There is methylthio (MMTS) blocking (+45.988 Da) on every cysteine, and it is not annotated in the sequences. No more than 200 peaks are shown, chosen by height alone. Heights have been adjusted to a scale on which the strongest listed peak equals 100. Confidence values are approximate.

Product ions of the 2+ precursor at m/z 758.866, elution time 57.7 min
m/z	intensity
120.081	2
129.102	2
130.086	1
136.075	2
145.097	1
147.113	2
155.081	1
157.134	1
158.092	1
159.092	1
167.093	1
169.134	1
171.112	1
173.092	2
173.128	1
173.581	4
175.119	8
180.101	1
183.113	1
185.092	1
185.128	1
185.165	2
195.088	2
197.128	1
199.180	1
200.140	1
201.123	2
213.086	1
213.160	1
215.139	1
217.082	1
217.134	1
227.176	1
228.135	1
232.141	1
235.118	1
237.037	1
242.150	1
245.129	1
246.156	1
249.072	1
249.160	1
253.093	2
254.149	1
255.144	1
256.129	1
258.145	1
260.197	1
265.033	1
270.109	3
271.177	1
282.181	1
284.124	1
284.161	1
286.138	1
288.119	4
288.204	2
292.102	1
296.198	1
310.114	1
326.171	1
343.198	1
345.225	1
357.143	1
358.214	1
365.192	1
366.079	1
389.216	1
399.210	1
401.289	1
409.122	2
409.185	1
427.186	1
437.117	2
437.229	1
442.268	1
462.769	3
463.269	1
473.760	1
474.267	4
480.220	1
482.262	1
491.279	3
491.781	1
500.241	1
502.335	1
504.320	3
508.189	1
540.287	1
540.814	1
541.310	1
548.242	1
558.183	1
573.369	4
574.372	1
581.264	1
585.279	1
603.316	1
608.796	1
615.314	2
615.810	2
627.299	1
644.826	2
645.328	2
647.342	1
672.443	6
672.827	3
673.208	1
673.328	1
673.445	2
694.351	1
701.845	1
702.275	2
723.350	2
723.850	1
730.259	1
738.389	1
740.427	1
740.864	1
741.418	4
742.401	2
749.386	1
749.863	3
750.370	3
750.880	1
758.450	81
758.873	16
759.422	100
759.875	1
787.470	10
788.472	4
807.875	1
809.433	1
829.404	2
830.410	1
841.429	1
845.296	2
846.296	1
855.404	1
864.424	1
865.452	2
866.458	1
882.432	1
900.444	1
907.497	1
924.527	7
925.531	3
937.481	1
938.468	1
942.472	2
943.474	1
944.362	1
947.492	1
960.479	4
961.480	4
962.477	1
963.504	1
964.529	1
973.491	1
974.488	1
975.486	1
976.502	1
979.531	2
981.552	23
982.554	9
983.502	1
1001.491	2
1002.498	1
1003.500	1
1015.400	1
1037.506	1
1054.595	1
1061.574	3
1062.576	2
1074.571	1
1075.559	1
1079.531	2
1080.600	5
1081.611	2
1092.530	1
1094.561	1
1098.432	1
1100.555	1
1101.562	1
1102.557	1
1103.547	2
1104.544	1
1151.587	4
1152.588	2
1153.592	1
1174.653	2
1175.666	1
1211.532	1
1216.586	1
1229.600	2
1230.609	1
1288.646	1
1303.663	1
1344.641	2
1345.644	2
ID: ATDCVGHDVATLLR
Posterior probability: 0.99
Close rivals: -
Modifications: only the fixed ones | Elemental formula: C62H105N19O21S2 | Monoisotopic mass: 1515.7174 Da | Backbone bonds with an ion: 13 of 13 | Protein match: Hexokinase-1 (Hk1, P17710) | Species: Mus musculus | Neutral mass: 1515.717 Da
Ion assignments: 175.119: y1; 288.204: y2; 401.289: y3; 502.335: y4; 573.369: y5; 672.443: y6; 787.470: y7; 924.527: y8; 462.769: y8 2+; 981.552: y9; 491.279: y9 2+; 540.814: y10 2+; 615.314: y11 2+; 1344.641: y12; 672.827: y12 2+; 723.350: y13 2+; 173.092: b2; 288.119: b3; 437.117: b4; 730.259: b7; 845.296: b8; 944.362: b9; 1015.400: b10; 158.092: y1-NH3; 271.177: y2-NH3; 907.497: y8-NH3; 964.529: y9-NH3; 155.081: b2-H2O; 270.109: b3-H2O; 1098.432: b11-H2O; 1211.532: b12-H2O; 145.097: a2; 409.122: a4; 702.275: a7; 749.863: prec-H2O 2+; 758.873: prec 2+; 167.093: int GH-CO; 171.112: int VA; 195.088: int GH; 197.128: int TL-H2O; 199.180: int LL-CO; 215.139: int TL; 217.082: int TD; 227.176: int LL; 237.037: int DC-CO; 249.072: int CV; 253.093: int HD; 265.033: int DC; 286.138: int DVA; 310.114: int GHD; 366.079: int TDC; 409.185: int VGHD; 463.269: y8 2+ isotope; 491.781: y9 2+ isotope; 574.372: y5 isotope; 615.810: y11 2+ isotope; 673.328: y12 2+ isotope; 723.850: y13 2+ isotope; 750.370: prec-H2O 2+ isotope; 788.472: y7 isotope; 846.296: b8 isotope; 925.531: y8 isotope; 982.554: y9 isotope; 1345.644: y12 isotope

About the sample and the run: The analysed material came from Mus musculus. The study compares the lacrimal gland proteome of a mouse model of Sjögren's disease and aqueous-deficient dry eye with wild-type control mice. Lacrimal glands from 38-week-old male NOD-derived NOR/LtJ mice and age- and sex-matched BALB/c controls were analysed by label-free quantitative proteomics. Sample conditions: material: lacrimal gland; strain: NOR/LtJ (NOD-derived); health: Sjögren's disease model (dry eye); time: 38 weeks of age; extract: urea lysate, S-Trap tryptic digest. The digesting enzyme was trypsin. Fragmentation: HCD; instrument: Orbitrap Fusion ETD.